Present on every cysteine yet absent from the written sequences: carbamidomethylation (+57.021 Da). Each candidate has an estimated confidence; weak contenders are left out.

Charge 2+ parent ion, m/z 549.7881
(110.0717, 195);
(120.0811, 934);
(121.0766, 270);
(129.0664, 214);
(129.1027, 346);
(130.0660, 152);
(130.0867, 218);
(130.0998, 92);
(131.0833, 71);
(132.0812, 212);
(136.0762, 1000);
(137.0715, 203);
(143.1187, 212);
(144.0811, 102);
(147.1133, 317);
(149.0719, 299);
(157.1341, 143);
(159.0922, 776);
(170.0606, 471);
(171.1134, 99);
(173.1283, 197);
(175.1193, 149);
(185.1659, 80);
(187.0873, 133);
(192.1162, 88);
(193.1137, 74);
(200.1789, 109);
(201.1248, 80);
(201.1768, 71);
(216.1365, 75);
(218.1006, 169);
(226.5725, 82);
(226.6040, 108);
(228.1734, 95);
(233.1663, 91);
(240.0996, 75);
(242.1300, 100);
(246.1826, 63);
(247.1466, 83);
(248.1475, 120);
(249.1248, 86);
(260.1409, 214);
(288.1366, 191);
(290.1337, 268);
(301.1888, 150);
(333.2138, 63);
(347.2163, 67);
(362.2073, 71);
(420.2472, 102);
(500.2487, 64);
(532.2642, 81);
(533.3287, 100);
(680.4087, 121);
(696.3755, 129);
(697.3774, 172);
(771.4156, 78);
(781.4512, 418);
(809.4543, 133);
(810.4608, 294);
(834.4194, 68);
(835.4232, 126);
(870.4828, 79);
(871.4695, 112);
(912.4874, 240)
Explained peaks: 147.1133 y1 +K, 246.1826 y2 +V, 333.2138 y3 +S, 420.2472 y4 +S, 533.3287 y5 +I, 680.4087 y6 +F, 781.4512 y7 +T, 912.4874 y8 +M, 129.1027 y1-H2O, 130.0867 y1-NH3, 228.1734 y2-H2O, 290.1337 a2, 362.2073 internal TFI, 120.0811 imm F, 159.0922 imm W
Peptide call: WMTFISSVK
Chance of being right: 0.99
Close rivals: -
Modified residues: none | Error: +3.4 ppm | Matched intensity: 35% | Bond coverage: 8 of 8 | Observed mass: 1097.562 Da

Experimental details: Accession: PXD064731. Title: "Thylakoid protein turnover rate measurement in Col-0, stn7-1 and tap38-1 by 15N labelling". The biological source of the sample is Arabidopsis thaliana. Protein digestion was performed with trypsin. Spectra from Orbitrap Exploris 240, fragmentation method HCD.